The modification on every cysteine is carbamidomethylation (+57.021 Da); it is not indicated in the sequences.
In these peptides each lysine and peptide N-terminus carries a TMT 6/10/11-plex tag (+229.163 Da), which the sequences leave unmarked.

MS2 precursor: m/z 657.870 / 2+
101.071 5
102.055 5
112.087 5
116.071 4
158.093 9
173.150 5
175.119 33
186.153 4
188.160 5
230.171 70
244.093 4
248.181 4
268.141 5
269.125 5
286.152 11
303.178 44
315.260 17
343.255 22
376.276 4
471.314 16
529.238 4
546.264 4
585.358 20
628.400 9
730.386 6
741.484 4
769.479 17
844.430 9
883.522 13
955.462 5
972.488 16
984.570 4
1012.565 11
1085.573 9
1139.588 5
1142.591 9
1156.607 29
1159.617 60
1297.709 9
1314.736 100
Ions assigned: Imm-Q (101.07) | Imm-E (102.06) | Imm-R-NH3 (112.09) | y1-NH3 (158.09) | y1 (175.12) | whole tag (230.17) | internal-NE (244.09) | y2-NH3 (286.15) | y2 (303.18) | a1 (315.26) | b1 (343.26) | b2 (471.31) | y4-NH3 (529.24) | y4 (546.26) | b3 (585.36) | y6 (730.39) | a5 (741.48) | b5 (769.48) | y7 (844.43) | b6 (883.52) | y8-NH3 (955.46) | y8 (972.49) | a7 (984.57) | b7 (1012.57) | precursor (1314.74)
Candidates, best first:
  LQNALNEQR: 0.99
Mods: only the fixed ones; Elemental formula: C52[13C]4H96N17[15N]O18; Theoretical neutral mass: 1313.7255 Da; Intensity explained: 73%; Backbone bonds with an ion: 7 of 8; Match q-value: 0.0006; Taxon: Homo sapiens; Stretches of unproven order: A4-L5

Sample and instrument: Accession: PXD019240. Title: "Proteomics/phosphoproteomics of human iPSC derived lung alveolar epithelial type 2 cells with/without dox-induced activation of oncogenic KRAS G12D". This one is from Homo sapiens. Sample details: strain: iPSC line with NKX2-1 GFP and SFTPC tdTomato reporters; material: iPSC-derived alveolar epithelial type 2 cells; genotype: doxycycline-inducible KRAS G12D in AAVS1; extract: whole proteome; tmt mix: doxycycline vs vehicle. Proteolytic enzyme: trypsin. Which instrument? Q Exactive HF-X. These are deconvoluted peaks, so an ion of higher charge, the precursor included, can appear at its 1+ m/z.